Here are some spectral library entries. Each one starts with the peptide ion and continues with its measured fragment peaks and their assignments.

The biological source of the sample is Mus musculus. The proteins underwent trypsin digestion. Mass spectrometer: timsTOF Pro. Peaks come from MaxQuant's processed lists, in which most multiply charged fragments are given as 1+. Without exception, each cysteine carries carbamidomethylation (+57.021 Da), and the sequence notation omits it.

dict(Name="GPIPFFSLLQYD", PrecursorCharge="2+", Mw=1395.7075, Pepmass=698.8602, peaks=[
    (240.17, 1098, "a3"),
    (245.13, 1467),
    (250.15, 1355, "b3-18"),
    (264.13, 1399),
    (268.16, 1024, "b3"),
    (297.11, 5859, "y2"),
    (365.21, 2065),
    (392.20, 1216, "internal-PFF"),
    (407.15, 3884, "y3-18"),
    (425.17, 2856, "y3"),
    (461.22, 1727),
    (463.22, 1493),
    (469.54, 1337),
    (472.29, 1160),
    (479.23, 3577, "internal-PFFS"),
    (484.29, 1042, "a5"),
    (496.25, 1136),
    (512.29, 1230, "b5"),
    (514.31, 1105),
    (521.22, 1268, "y4-17"),
    (563.32, 1650),
    (564.32, 3435),
    (574.30, 3120),
    (589.34, 1099),
    (592.31, 5498, "internal-PFFSL"),
    (604.28, 1081),
    (605.33, 1443),
    (615.35, 1757),
    (631.36, 3374, "a6"),
    (651.33, 1531, "y5"),
    (659.35, 5020, "b6"),
    (677.40, 2783),
    (678.42, 2639),
    (693.38, 1674),
    (705.40, 8848, "internal-PFFSLL"),
    (721.33, 1549, "y6-17"),
    (722.43, 1364),
    (738.37, 2532, "y6"),
    (746.38, 3059, "b7"),
    (762.42, 1558),
    (772.41, 2827),
    (800.40, 1545),
    (805.45, 1157),
    (815.45, 1370),
    (821.47, 1482),
    (831.47, 2520, "a8"),
    (833.45, 10000),
    (841.46, 2422, "b8-18"),
    (859.47, 8315, "b8"),
    (885.50, 1310),
    (892.47, 1338),
    (945.56, 1360),
    (972.55, 4871, "b9"),
    (987.53, 1434),
    (1051.51, 1550),
    (1072.61, 2406, "a10"),
    (1083.59, 1043, "b10-17"),
    (1100.61, 8486, "b10"),
    (1129.55, 3083, "y9"),
    (1196.65, 1978),
    (1395.80, 1053),
    (1397.71, 3274),
    (1398.78, 2681),
    (1400.74, 1051)
])
Confidence: firm, 99%

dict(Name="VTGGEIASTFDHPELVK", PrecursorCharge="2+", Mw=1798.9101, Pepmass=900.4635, peaks=[
    (345.14, 172, "internal-TGGE"),
    (416.22, 255, "a5"),
    (440.21, 109),
    (444.21, 433, "b5"),
    (458.22, 166),
    (515.24, 178),
    (529.30, 197, "a6"),
    (557.29, 510, "b6"),
    (585.36, 715, "y5"),
    (628.33, 338, "b7"),
    (722.42, 370, "y6"),
    (778.38, 155),
    (783.39, 204),
    (791.93, 109),
    (837.44, 136, "y7"),
    (984.52, 194, "y8"),
    (1028.56, 139),
    (1057.51, 237),
    (1085.56, 180, "y9"),
    (1172.59, 636, "y10"),
    (1215.56, 186, "b12"),
    (1243.63, 581, "y11"),
    (1574.89, 225),
    (1583.78, 110),
    (1599.80, 1173, "y15"),
    (1630.81, 138),
    (1700.84, 751, "y16"),
    (1763.90, 231),
    (1781.91, 517),
    (1799.91, 10000, "p")
])
Confidence: firm, 99%

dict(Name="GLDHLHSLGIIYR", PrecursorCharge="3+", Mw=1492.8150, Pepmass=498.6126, peaks=[
    (235.14, 264),
    (278.12, 309),
    (306.12, 400),
    (321.16, 840, "y2-17"),
    (323.17, 850),
    (348.16, 283),
    (380.69, 736, "b7^2"),
    (386.24, 283),
    (395.20, 324, "internal-HSLG"),
    (414.21, 264),
    (414.73, 555),
    (419.27, 430),
    (423.24, 343),
    (434.24, 330, "y3-17"),
    (451.26, 3425, "y3"),
    (457.23, 294),
    (464.24, 317),
    (475.24, 265, "internal-HLHS"),
    (504.24, 298),
    (508.29, 1137, "a5"),
    (510.21, 380),
    (514.23, 390),
    (522.28, 492, "b10^2"),
    (536.28, 722, "b5"),
    (552.26, 492),
    (565.28, 642),
    (565.36, 353),
    (572.26, 595),
    (590.27, 324),
    (621.37, 10000, "y5"),
    (627.32, 360),
    (628.28, 529),
    (634.30, 330),
    (646.36, 393),
    (655.33, 765, "b6-18"),
    (670.33, 567),
    (673.34, 1443, "b6"),
    (674.33, 489),
    (675.35, 1276),
    (685.34, 439),
    (694.33, 417),
    (699.85, 400),
    (732.38, 357, "a7"),
    (734.46, 2318, "y6"),
    (742.36, 936, "b7-18"),
    (746.30, 307),
    (760.38, 466, "b7"),
    (767.36, 357),
    (798.36, 327),
    (811.86, 287),
    (821.49, 2241, "y7"),
    (832.37, 374),
    (871.40, 579),
    (930.48, 1539, "b9"),
    (942.55, 383),
    (958.55, 2524, "y8"),
    (1001.49, 343),
    (1071.63, 456, "y9"),
    (1208.69, 1627, "y10"),
    (1306.69, 707, "y11-17"),
    (1323.71, 2025, "y11"),
    (1493.83, 554, "p"),
    (1496.82, 446),
    (1935.86, 672)
])
Confidence: firm, 99%